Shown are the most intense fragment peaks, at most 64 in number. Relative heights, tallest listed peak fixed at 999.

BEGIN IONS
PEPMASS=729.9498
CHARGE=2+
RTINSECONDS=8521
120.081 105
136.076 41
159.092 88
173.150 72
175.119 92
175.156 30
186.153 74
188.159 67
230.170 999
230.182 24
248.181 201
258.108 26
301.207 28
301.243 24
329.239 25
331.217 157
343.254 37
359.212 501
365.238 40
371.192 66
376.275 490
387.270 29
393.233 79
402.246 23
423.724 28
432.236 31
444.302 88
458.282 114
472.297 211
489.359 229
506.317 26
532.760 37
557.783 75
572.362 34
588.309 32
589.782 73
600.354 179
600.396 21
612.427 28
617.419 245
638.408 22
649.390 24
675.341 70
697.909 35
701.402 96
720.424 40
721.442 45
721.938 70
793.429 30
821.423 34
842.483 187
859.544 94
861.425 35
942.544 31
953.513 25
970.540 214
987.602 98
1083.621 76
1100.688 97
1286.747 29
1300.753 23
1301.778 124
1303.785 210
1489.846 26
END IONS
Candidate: (tmt)-ELQEIQLK(tmt) (prob. 50%); else (tmt)-EIQEIQLK(tmt) (prob. 50%)
These differ only by I and L, which have the same mass.
Peak identities, taking the likeliest candidate:
intact tag 230.17
b1+ 359.21
y1+ 376.28
y3+ 617.42
y2+ 489.36
b6+ 970.54
b2+ 472.30
b5+ 842.48
b3+ 600.35
a1+ 331.22
y6+ 987.60
y7+ 1100.69
y5+ 859.54
a2+ 444.30
b7+ 1083.62
precursor-NH3++ 13C 721.94
internal-LQE 371.19
precursor-NH3++ 721.44
a3+ 572.36
a6+ 942.54
internal-QE 258.11
b6-NH3+ 953.51
y3-NH3+ 600.40

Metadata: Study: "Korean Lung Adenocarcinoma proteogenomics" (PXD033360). This one is from Homo sapiens. Conditions of this sample: material: lung tissue; clinical group: never-smoker lung adenocarcinoma without EGFR or ALK alteration; extract: tryptic peptides, high-pH reversed-phase fraction, global proteome; fraction: 16. Digestion enzyme: trypsin. The instrument was Q Exactive, and the fragmentation method was HCD.